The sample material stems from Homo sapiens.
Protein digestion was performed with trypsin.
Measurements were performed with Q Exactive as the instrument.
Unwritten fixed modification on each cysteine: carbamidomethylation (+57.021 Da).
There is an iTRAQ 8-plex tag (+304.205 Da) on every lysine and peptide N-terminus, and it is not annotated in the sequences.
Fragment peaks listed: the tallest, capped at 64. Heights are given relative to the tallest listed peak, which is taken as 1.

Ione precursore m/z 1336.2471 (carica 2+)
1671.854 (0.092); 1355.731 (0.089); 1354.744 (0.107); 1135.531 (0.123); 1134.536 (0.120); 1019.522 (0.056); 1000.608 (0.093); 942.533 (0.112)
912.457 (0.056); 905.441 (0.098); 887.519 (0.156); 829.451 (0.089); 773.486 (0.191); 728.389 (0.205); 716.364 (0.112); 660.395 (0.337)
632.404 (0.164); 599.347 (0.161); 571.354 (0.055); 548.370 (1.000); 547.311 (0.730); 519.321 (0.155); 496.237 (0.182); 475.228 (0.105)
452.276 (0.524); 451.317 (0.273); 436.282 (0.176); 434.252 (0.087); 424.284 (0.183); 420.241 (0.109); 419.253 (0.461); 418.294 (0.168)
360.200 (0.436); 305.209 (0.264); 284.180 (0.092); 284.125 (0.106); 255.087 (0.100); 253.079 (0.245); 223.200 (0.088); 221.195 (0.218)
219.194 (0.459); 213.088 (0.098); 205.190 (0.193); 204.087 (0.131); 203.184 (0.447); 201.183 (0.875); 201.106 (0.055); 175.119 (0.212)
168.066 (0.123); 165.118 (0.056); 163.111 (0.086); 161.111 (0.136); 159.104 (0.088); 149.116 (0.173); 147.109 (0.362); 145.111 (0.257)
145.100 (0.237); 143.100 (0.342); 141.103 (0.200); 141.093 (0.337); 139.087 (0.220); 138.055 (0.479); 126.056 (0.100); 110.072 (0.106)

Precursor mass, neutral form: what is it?
With 1.00728 as the proton mass, (m/z − 1.00728) × 2 = 2670.480 Da.

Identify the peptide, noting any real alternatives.
1. NQILNLTTDNANILLQIDNAR - 90%

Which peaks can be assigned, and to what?
547.311 b2; 419.253 b1; 360.200 y3; 660.395 b3; 175.119 y1; 773.486 b4; 632.404 a3; 887.519 b5; 519.321 a2; 716.364 y6; 942.533 y8; 1354.744 y12; 475.228 y4; 1000.608 b6; 1671.854 y15; 829.451 y7

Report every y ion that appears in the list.
y1, y3, y4, y6, y7, y8, y12 and y15.

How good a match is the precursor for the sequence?
Computed m/z 1336.2376, giving +7.1 ppm error.